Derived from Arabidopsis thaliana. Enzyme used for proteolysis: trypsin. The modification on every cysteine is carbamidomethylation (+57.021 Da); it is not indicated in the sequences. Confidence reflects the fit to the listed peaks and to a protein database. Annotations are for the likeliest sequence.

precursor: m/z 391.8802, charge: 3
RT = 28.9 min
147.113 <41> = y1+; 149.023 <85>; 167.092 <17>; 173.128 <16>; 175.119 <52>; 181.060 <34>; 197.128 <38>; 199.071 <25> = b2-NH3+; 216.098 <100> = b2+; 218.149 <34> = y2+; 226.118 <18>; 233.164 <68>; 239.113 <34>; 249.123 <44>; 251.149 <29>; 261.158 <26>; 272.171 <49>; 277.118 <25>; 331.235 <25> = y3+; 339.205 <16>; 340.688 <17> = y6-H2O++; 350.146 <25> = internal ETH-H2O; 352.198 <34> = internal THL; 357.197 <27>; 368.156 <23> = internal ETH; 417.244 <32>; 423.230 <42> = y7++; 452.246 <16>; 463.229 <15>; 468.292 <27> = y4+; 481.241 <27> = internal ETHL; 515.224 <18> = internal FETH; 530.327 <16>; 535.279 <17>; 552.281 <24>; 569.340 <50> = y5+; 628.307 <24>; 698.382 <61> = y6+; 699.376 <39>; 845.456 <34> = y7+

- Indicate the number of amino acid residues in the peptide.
  A total of 10 residues.

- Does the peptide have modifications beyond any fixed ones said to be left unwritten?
  None to report.

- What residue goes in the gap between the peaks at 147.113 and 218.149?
  It works out to 71.036, which fits alanine (A) (residue mass 71.037).

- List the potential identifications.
  SQLFETHLAK (very high)

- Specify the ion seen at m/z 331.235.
  m/z 331.235 is assigned as y3+, that is, the last 3 residues (LAK), charge 1+.